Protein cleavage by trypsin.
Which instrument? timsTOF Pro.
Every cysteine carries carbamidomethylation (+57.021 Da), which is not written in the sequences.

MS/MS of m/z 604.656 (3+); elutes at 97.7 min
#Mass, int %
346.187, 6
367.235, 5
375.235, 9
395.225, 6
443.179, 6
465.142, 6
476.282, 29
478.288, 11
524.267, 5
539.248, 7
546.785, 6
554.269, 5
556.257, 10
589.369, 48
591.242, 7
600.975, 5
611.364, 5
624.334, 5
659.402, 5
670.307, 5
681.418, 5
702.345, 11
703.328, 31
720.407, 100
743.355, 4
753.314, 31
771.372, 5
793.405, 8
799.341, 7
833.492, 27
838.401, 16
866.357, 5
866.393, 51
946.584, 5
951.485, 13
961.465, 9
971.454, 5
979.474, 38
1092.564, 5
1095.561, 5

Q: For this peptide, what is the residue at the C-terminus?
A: Arginine, R.

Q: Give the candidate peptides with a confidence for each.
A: LPTEDFYLIMLTLSR (high, 99%)

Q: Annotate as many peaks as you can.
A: y6 at 720.407, b7 at 866.393, y5 at 589.369, b8 at 979.474, PTEDFY internal at 753.314, b6 at 703.328, y4 at 476.282, y7 at 833.492, a7 at 838.401, a8 at 951.485, b5 at 556.257, b8-H2O at 961.465, y3 at 375.235, DFYL internal at 539.248, PTED internal at 443.179, y8 at 946.584, b9 at 1092.564

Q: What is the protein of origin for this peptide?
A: Gluconokinase (BJG266_LOCUS647, A0A813MNJ1, Adineta steineri), residues 104 to 118; number of other genes with the same peptide: 1.

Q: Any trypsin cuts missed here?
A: Missed sites: 0.

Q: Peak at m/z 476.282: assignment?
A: You are looking at y4 at m/z 476.282, which corresponds to the last 4 residues (TLSR), charge 1+.

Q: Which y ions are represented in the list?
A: y3, y4, y5, y6, y7 and y8.